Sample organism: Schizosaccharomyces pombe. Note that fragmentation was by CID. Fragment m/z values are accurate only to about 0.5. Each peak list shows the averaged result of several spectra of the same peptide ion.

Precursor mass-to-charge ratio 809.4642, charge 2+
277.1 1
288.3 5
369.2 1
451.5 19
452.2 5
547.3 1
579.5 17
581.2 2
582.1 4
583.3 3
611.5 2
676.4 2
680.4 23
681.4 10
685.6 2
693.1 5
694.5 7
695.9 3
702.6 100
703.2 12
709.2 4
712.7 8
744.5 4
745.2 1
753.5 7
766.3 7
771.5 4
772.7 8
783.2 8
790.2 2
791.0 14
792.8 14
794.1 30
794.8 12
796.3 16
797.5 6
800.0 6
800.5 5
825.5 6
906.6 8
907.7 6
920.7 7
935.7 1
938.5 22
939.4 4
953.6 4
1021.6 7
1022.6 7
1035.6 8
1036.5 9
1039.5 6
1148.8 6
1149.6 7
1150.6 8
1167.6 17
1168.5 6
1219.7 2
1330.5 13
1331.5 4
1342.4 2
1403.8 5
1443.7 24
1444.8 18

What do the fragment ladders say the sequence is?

The 2+ precursor at m/z 809.4642 corresponds to a neutral mass of 1616.914 Da.

y series, reading in from the C-terminus, initial value water plus a proton (19.018):
y2 288.3: +269.3 = a gap (could be L/I + R, in either order)
y3 451.5: +163.2 = Y
y4 579.5: +128.0 = K/Q
y5 680.4: +100.9 = T
y7 906.6: +226.2 = a gap (could be E + P, or L/I + L/I, in either order)
y8 1035.6: +129.0 = E
y9 1148.8: +113.2 = L/I
y(n) 1403.8: +255.0 = a gap (could be R + V, in either order)
How far from the last y ion to MH+? 214.1 = a gap (could be D + V, or L/I + T, in either order)

b series, read from the N-terminus, beginning at a proton (1.007):
b(n) 825.5: +824.5 = a gap (residues unknown)
b(n) 938.5: +113.0 = L/I
b(n) 1039.5: +101.0 = T
b(n) 1167.6: +128.1 = K/Q
b(n) 1330.5: +162.9 = Y
b(n) 1443.7: +113.2 = L/I
From the last b ion up to MH+ less water: 156.2 = R

Joining the ladders at b 825.5 and y 906.6: 113.2 = L/I

The steps fix [214.1 Da][255.0 Da]LELLT(K/Q)YLR, where a mass stands for residues that they leave open. L = Leu or Ile.

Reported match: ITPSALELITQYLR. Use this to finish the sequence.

The gap of 214.1 is IT, calculated 214.132.
The gap of 255.0 is PSA, calculated 255.122.
The peptide's calculated mass is 1616.914 Da.

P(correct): 99%
Peak identities: 288.3 y2, 451.5 y3, 452.2 b5-18, 579.5 y4, 680.4 y5, 681.4 y5 13C, 694.5 b7-18, 702.6 y12^2, 800.5 precursor-18^2, 825.5 b8, 906.6 y7, 920.7 b9-18, 938.5 b9, 939.4 b9 13C, 1021.6 b10-18, 1035.6 y8, 1039.5 b10, 1148.8 y9, 1149.6 b11-18, 1150.6 b11-17, 1167.6 b11, 1168.5 b11 13C, 1330.5 b12, 1331.5 b12 13C, 1403.8 y12, 1443.7 b13, 1444.8 b13 13C